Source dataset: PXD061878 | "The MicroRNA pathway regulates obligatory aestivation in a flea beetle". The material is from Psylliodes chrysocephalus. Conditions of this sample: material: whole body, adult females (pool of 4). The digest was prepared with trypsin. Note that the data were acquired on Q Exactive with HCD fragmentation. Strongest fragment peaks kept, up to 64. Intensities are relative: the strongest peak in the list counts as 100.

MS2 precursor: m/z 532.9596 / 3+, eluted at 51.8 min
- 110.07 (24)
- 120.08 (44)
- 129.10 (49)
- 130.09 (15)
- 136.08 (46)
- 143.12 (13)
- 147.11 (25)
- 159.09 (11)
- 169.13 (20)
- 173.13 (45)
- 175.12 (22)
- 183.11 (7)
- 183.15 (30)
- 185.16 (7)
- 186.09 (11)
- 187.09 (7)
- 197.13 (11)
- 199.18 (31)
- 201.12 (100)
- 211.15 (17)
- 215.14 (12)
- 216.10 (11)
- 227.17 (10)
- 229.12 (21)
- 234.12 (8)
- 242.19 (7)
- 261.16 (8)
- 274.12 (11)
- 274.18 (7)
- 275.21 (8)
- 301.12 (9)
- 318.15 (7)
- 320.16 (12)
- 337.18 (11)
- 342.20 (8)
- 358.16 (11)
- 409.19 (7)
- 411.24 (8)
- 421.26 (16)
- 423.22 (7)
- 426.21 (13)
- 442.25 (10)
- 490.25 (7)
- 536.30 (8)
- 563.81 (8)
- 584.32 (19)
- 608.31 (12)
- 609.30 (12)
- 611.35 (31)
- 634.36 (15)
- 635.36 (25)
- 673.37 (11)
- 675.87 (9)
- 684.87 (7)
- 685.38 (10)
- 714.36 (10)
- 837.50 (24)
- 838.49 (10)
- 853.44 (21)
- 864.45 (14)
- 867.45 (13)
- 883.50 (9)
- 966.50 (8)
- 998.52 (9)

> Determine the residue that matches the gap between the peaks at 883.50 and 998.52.
Gap of 115.02 observed, consistent with residue mass 115.03 for aspartate (D).

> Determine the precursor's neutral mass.
1595.857 Da; that is (m/z − 1.00728) times 3.

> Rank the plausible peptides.
DIEIKDPIHIFEK, probability 99%

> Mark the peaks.
y1: 147.11
y3: 423.22
y4: 536.30
y5: 673.37
y5(2+): 337.18
y7: 883.50
y7(2+): 442.25
y8: 998.52
y9(2+): 563.81
y11(2+): 684.87
b2: 229.12
b3: 358.16
b6: 714.36
y1-H2O: 129.10
y1-NH3: 130.09
y10-H2O(2+): 611.35
y11-H2O(2+): 675.87
a2: 201.12
imm H: 110.07
imm F: 120.08
y11(2+) M+1: 685.38

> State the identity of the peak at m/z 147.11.
m/z 147.11 is identified as y1, representing the last residue (K), charge 1+.

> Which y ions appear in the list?
y1, y3, y4, y5, y7, y8, y9 and y11.